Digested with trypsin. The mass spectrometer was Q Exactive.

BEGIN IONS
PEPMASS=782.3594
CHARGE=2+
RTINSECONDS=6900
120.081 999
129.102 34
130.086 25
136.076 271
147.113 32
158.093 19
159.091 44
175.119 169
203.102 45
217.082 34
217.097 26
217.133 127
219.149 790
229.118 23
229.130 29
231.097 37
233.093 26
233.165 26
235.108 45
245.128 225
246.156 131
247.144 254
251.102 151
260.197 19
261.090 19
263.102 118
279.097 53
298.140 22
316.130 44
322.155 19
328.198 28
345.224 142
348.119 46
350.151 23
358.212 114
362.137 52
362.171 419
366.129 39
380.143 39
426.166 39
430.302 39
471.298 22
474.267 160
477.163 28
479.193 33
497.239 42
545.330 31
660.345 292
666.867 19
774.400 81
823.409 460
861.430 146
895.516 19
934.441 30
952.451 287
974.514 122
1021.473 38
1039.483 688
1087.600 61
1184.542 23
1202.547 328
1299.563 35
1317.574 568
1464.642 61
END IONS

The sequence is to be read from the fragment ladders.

The precursor has m/z 782.3594 and charge 2+, which gives a neutral mass of 1562.704 Da.

Here is the y series, read from the C-terminus and starting from water plus a proton (19.018):
y1 175.119: +156.101 = R
y2 246.156: +71.037 = A
y3 345.224: +99.068 = V
y4 474.267: +129.043 = E
y5 660.345: +186.078 = W
y6 823.409: +163.064 = Y
y7 952.451: +129.042 = E
y8 1039.483: +87.032 = S
y9 1202.547: +163.064 = Y
y10 1317.574: +115.027 = D
y11 1464.642: +147.068 = F
Taking the last y ion from MH+ leaves 99.07 = V

The b ions, taken from the N-terminus, build up from a proton (1.007):
b2 247.144: +246.137 = a gap, perhaps F + V
b3 362.171: +115.027 = D

Answer: the peptide is VFDYSEYWEVAR, with calculated mass 1562.704 Da.

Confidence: near certain
Annotated peaks: Imm-F 120.08, Imm-Y 136.08, y1-17 158.09, Imm-W 159.09, y1 175.12, SE internal 217.08, a2 219.15, EV internal 229.12, b2-18 229.13, YS-18 internal 233.09, FD-28 internal 235.11, y2 246.16, b2 247.14, YS internal 251.10, FD internal 263.10, DY internal 279.10, WE internal 316.13, YW-28 internal 322.16, y3-17 328.20, y3 345.22, DYS-18 internal 348.12, YW internal 350.15, YSE-18 internal 362.14, b3 362.17, DYS internal 366.13, YSE internal 380.14, FDY internal 426.17, y4 474.27, EYW internal 479.19, y5 660.35, y6 823.41, y7-18 934.44, y7 952.45, y8-18 1021.47, y8 1039.48, y9-18 1184.54, y9 1202.55, y10-18 1299.56, y10 1317.57, y11 1464.64